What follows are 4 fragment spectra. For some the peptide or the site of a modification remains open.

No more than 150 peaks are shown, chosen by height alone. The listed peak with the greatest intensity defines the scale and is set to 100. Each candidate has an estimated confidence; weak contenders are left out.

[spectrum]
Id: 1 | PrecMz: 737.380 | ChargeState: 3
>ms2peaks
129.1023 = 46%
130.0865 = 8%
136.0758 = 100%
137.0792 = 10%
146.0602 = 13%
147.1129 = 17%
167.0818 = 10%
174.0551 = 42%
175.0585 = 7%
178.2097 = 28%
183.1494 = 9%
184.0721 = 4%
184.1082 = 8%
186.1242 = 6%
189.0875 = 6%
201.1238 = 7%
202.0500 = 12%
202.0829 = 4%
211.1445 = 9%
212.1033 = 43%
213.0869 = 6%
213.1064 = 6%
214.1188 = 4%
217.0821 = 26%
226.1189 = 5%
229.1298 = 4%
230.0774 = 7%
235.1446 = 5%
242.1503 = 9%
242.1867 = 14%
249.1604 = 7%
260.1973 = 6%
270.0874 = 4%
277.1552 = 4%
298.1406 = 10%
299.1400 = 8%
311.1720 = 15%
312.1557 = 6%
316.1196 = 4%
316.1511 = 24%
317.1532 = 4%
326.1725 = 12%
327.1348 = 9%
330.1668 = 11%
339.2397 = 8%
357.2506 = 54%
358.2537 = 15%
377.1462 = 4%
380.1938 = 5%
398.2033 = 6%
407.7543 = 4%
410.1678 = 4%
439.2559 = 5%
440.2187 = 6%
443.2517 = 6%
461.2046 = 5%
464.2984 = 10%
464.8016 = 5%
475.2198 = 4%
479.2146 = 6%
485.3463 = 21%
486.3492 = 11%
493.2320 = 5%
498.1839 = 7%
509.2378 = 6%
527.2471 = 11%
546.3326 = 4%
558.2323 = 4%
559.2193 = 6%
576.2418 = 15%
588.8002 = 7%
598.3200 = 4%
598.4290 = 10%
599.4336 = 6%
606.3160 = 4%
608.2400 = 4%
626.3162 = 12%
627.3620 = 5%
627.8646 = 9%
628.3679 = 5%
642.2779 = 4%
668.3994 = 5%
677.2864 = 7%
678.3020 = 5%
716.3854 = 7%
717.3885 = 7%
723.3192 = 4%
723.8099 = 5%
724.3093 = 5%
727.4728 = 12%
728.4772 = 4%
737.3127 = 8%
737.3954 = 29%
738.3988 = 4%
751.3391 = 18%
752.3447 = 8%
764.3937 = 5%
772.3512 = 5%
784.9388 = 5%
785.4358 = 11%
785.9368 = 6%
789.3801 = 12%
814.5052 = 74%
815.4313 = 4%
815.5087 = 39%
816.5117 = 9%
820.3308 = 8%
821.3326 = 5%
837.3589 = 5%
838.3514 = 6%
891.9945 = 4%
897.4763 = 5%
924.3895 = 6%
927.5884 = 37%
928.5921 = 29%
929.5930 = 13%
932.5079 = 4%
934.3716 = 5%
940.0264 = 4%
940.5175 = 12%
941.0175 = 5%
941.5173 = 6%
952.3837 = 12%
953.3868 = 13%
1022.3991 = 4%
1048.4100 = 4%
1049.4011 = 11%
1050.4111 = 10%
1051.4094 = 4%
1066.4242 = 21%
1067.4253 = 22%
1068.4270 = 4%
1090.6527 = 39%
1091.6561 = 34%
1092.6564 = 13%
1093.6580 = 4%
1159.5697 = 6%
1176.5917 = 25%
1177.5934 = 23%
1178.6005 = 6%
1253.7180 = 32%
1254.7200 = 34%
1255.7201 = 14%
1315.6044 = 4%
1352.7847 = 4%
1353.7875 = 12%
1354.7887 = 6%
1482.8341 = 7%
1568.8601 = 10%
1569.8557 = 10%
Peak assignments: y(1)-H2O+ (129.1023); y(1)-NH3+ (130.0865); imm Y (136.0758); imm Y isotope (137.0792); y(1)+ (147.1129); y(2)-H2O+ (242.1867); y(2)+ (260.1973); internal-VSE-H2O (298.1406); internal-PN[Deamidated]V (312.1557); internal-VSE (316.1511); internal-VSE isotope (317.1532); internal-LSE (330.1668); y(3)-H2O+ (339.2397); y(3)+ (357.2506); y(3)+ isotope (358.2537); y(7)++ (407.7543); internal-YYL (440.2187); internal-LSEL (443.2517); y(8)++ (464.2984); y(8)++ isotope (464.8016); internal-SEVY (479.2146); y(4)+ (485.3463); y(4)+ isotope (486.3492); internal-YLSE (493.2320); internal-YYLS (527.2471); y(5)+ (598.4290); y(5)+ isotope (599.4336); y(10)++ (627.3620); y(6)+ (727.4728); y(6)+ isotope (728.4772); precursor+++ (737.3954); y(13)++ (784.9388); y(7)+ (814.5052); y(7)+ isotope (815.5087); y(7)+ 2nd isotope (816.5117); y(8)+ (927.5884); y(8)+ isotope (928.5921); y(8)+ 2nd isotope (929.5930); y(9)+ (1090.6527); y(9)+ isotope (1091.6561); y(9)+ 2nd isotope (1092.6564); y(9)+ 3rd isotope (1093.6580); y(10)+ (1253.7180); y(10)+ isotope (1254.7200); y(10)+ 2nd isotope (1255.7201); y(11)+ (1352.7847); y(13)+ (1568.8601); y(13)+ isotope (1569.8557)
Best match: GWSPN[Deamidated]VSEVYYLSELKPIK, probability 0.90
Modified residues: deamidation on N5

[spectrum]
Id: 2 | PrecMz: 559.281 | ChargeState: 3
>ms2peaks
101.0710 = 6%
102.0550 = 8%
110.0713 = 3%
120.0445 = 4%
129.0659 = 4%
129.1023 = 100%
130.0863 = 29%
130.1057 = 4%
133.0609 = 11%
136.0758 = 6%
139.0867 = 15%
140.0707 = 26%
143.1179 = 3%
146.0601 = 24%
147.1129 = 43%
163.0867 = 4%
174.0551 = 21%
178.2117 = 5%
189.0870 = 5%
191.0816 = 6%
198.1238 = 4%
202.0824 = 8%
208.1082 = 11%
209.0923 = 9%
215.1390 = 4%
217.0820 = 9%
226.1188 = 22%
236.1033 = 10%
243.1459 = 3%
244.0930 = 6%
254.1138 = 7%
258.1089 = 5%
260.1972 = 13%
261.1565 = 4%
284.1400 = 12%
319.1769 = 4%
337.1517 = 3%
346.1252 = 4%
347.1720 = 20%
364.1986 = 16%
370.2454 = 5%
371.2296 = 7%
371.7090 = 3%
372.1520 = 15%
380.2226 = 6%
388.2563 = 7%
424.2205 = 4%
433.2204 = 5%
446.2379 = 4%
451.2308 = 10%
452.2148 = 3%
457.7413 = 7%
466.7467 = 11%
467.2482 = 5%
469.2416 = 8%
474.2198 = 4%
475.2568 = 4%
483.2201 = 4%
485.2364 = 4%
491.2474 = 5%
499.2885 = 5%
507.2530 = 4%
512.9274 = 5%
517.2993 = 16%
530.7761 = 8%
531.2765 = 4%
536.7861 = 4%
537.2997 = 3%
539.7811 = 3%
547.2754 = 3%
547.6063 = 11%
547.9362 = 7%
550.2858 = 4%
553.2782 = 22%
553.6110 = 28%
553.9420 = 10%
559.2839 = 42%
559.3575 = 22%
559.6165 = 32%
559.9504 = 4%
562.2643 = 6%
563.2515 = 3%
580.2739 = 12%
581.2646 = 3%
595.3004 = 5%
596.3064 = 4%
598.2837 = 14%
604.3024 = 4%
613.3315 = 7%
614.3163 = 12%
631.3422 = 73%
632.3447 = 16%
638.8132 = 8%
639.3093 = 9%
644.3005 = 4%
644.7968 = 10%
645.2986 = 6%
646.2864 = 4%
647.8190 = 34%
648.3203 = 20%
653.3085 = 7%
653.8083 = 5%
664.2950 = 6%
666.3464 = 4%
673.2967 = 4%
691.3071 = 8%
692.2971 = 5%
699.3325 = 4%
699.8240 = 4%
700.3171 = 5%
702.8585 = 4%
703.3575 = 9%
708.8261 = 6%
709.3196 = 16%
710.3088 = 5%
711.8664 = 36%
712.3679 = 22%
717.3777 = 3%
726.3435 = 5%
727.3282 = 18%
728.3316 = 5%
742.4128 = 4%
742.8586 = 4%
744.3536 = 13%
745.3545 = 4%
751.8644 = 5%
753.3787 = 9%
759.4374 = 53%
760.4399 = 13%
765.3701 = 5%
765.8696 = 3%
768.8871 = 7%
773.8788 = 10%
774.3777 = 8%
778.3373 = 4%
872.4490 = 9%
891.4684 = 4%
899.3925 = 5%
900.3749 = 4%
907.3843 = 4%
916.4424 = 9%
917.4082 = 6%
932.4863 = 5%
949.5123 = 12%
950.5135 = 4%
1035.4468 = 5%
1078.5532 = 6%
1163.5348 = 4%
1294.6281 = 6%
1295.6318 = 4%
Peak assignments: imm E (102.0550); y(1)-H2O+ (129.1023); y(1)-NH3+ (130.0863); y(1)-H2O+ isotope (130.1057); y(1)+ (147.1129); b(2)-H2O+ (198.1238); y(2)+ (260.1972); y(7)-H3PO4++ (371.2296); b(5)+ (475.2568); precursor-H2O+++ (553.2782); precursor-NH3+++ (553.6110); precursor-NH3+++ isotope (553.9420); precursor+++ (559.2839); precursor+++ isotope (559.6165); precursor+++ 2nd isotope (559.9504); y(12)-H3PO4++ (631.3422); b(7)-H2O+ (691.3071); b(7)-NH3+ (692.2971); b(13)-H2O++ (699.8240); b(13)-NH3++ (700.3171); b(13)++ (708.8261); b(7)+ (709.3196); b(14)++ (765.3701); b(14)++ isotope (765.8696); y(8)-H2O+ (949.5123); y(8)-H2O+ isotope (950.5135)
Best match: KSTASSM[Oxidation]KS[Phospho]VAELLK, probability 0.90 or KSTASS[Phospho]M[Oxidation]KSVAELLK, probability 0.05
The peaks do not settle the modification site.
Modified residues: oxidation on M7 and phosphorylation on S9

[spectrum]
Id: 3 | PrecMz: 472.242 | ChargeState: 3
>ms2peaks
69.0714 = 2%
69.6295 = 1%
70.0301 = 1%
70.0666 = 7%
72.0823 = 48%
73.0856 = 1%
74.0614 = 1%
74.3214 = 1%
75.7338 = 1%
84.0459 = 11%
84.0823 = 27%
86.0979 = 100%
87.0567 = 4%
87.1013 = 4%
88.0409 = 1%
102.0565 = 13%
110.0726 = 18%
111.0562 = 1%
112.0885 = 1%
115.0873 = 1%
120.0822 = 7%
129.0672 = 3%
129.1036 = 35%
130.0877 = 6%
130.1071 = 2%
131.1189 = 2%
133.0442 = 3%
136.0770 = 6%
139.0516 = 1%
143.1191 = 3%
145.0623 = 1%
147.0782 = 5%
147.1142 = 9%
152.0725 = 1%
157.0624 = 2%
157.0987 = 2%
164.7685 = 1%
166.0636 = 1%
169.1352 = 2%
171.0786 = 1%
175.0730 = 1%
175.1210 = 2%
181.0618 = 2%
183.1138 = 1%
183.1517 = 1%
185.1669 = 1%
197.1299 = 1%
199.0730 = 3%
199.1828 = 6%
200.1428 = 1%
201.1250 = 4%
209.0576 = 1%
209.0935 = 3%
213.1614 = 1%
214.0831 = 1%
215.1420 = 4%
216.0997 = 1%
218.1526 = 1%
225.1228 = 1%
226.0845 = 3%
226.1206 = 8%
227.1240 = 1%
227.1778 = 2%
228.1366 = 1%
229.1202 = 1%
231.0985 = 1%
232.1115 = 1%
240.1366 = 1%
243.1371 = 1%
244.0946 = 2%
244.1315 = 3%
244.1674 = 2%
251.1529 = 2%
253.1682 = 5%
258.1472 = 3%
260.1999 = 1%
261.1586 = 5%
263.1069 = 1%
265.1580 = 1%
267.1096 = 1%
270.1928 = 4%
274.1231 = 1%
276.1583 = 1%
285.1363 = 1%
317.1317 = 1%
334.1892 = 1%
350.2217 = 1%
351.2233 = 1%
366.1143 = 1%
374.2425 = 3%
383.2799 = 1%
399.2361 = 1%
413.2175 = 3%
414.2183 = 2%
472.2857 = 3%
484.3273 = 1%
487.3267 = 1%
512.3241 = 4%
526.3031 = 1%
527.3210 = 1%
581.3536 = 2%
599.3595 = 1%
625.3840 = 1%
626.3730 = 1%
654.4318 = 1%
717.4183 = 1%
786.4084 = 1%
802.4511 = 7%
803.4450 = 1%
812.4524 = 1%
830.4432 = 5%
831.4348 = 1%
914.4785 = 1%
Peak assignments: y(1)++ (74.0614); imm E-H2O (84.0459); imm K-NH3 (84.0823); imm L/I (86.0979); imm N (87.0567); imm L/I isotope (87.1013); imm E (102.0565); y(1)-H2O+ (129.1036); y(1)-NH3+ (130.0877); y(1)-H2O+ isotope (130.1071); imm Y (136.0770); y(1)+ (147.1142); y(2)-NH3+ (244.1315); y(4)++ (244.1674); y(2)+ (261.1586); y(3)+ (374.2425); y(4)+ (487.3267); b(7)-H3PO4+ (830.4432); b(7)-H3PO4+ isotope (831.4348)
Best match: YIN[Deamidated]LIT[Phospho]EIINK, probability 0.85 or Y[Phospho]IN[Deamidated]LITEIINK, probability 0.05
The peaks do not settle the modification site.
Modified residues: deamidation on N3 and phosphorylation on T6

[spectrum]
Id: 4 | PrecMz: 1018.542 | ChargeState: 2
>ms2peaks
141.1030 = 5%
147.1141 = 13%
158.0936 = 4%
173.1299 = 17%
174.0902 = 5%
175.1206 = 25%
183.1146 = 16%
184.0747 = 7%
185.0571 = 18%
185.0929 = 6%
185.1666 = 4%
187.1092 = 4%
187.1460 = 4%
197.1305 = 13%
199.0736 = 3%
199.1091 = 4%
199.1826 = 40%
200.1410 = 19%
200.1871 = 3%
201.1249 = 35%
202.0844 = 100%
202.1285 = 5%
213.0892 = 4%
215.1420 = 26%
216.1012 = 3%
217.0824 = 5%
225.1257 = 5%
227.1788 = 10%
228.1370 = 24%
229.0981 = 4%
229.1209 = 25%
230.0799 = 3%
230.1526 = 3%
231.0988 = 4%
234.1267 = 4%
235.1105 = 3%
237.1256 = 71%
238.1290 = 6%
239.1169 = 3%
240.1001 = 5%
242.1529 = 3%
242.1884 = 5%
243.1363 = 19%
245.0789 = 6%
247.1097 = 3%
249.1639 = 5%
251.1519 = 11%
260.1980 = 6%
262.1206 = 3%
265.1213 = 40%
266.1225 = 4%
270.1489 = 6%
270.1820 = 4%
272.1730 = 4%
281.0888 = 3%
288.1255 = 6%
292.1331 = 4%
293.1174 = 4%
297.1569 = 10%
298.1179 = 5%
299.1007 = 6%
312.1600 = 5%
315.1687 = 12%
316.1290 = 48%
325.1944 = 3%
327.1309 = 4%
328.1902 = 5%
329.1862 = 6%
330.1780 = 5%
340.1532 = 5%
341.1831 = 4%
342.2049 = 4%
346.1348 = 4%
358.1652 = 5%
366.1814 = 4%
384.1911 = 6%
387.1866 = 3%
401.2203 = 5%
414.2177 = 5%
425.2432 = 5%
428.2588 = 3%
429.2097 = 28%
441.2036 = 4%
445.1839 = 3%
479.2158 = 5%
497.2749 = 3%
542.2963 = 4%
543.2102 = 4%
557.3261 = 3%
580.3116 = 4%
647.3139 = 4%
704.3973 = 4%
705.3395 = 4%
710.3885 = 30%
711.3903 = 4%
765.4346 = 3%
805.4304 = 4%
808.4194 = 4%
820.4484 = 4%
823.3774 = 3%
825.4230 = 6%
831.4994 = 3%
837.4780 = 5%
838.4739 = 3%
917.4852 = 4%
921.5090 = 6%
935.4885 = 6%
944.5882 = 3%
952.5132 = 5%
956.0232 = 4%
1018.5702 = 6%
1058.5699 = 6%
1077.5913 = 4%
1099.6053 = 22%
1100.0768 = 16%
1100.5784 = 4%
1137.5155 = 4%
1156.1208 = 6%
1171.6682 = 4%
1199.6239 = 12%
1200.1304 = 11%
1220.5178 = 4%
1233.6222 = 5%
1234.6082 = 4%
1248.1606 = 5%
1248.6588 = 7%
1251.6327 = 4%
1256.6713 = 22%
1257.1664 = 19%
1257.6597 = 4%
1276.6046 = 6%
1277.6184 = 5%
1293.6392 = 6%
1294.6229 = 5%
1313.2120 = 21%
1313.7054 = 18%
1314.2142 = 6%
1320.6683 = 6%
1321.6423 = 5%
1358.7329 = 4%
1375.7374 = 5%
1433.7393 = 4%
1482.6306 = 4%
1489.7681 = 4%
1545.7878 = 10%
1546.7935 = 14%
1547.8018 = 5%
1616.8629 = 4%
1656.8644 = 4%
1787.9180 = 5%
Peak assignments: no ion series assigned
Best match: no confident match

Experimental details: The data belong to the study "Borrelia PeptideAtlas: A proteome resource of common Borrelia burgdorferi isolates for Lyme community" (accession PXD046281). In terms of species, the sample is from Borreliella burgdorferi.